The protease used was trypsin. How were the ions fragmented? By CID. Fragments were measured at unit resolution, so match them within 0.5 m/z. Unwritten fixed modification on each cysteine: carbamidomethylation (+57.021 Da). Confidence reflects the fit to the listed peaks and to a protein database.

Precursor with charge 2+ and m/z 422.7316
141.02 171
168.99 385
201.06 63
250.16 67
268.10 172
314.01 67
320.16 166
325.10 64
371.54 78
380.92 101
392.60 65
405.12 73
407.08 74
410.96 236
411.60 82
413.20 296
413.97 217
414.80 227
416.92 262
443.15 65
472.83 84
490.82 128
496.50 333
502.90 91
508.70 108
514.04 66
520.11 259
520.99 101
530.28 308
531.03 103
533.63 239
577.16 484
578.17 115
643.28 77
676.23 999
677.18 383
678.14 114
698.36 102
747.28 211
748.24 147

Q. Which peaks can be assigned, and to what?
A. 141.02 a_2, 168.99 b_2, 250.16 b_3-18, 268.10 b_3, 325.10 b_4, 520.11 y_4, 520.99 y_4 iso1, 577.16 y_5, 578.17 y_5 iso1, 676.23 y_6, 677.18 y_6 iso1, 698.36 b_7, 747.28 y_7

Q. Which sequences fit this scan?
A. PAVGPFEK
Chance of being right: 99%

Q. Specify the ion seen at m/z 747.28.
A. m/z 747.28 is labelled y_7, which refers to the last 7 residues (AVGPFEK), charge 1+.

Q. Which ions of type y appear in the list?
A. y4, y5, y6 and y7.